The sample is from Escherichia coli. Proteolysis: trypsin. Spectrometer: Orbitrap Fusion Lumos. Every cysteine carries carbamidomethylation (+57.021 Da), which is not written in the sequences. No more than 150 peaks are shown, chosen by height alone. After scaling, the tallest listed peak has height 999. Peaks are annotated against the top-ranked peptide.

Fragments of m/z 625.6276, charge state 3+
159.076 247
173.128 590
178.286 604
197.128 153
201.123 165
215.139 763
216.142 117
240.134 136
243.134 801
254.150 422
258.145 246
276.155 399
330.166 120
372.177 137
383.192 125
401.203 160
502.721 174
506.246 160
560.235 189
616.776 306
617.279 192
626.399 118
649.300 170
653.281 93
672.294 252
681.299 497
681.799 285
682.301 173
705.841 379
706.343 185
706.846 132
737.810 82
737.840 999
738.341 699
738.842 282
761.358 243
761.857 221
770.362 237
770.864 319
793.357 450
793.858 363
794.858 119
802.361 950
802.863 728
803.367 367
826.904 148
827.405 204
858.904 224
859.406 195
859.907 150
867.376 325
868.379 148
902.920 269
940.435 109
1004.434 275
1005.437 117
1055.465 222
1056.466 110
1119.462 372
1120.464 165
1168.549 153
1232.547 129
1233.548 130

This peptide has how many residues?
The peptide has 16 residues.

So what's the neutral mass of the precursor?
Using (m/z − 1.00728) × 3, the mass is 1873.861 Da.

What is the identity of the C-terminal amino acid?
The residue is lysine (K).

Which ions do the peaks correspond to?
276.155 -> y2, 506.246 -> y4, 653.281 -> y5, 867.376 -> y7, 1004.434 -> y8, 502.721 -> y8^2, 1119.462 -> y9, 560.235 -> y9^2, 1232.547 -> y10, 616.776 -> y10^2, 681.299 -> y11^2, 737.840 -> y12^2, 802.361 -> y13^2, 858.904 -> y14^2, 159.076 -> b2, 401.203 -> b4, 258.145 -> y2-H2O, 940.435 -> y8-CH4SO, 1055.465 -> y9-CH4SO, 1168.549 -> y10-CH4SO, 649.300 -> y11-CH4SO^2, 672.294 -> y11-H2O^2, 705.841 -> y12-CH4SO^2, 770.362 -> y13-CH4SO^2, 793.357 -> y13-H2O^2, 826.904 -> y14-CH4SO^2, 254.150 -> b3-H2O, 383.192 -> b4-H2O, 173.128 -> int. SI-CO, 201.123 -> int. SI, 215.139 -> int. IE-CO, 243.134 -> int. IE, 330.166 -> int. SIE, 372.177 -> int. EIE, 216.142 -> int. IE-CO+i, 617.279 -> y10^2+i, 681.799 -> y11^2+i, 682.301 -> y11^2+2i, 706.343 -> y12-CH4SO^2+i, 706.846 -> y12-CH4SO^2+2i, 738.341 -> y12^2+i, 738.842 -> y12^2+2i, 770.864 -> y13-CH4SO^2+i, 793.858 -> y13-H2O^2+i, 802.863 -> y13^2+i, 803.367 -> y13^2+2i, 827.405 -> y14-CH4SO^2+i, 859.406 -> y14^2+i, 859.907 -> y14^2+2i, 868.379 -> y7+i, 1005.437 -> y8+i, 1056.466 -> y9-CH4SO+i, 1120.464 -> y9+i, 1233.548 -> y10+i

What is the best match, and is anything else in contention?
* ASIEIEIDHDVM(ox)TEEK 99%

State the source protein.
Single stranded DNA-binding protein (ECs_1179, A0A0H3JDB0), residues 15 to 30 (not unique: other genes encoding it, 2).

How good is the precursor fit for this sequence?
Since the calculated m/z is 625.6278, the error works out to -0.3 ppm.

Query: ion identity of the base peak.
Assignment for m/z 737.840: y12^2, i.e. the last 12 residues (IEIDHDVMTEEK), charge 2+.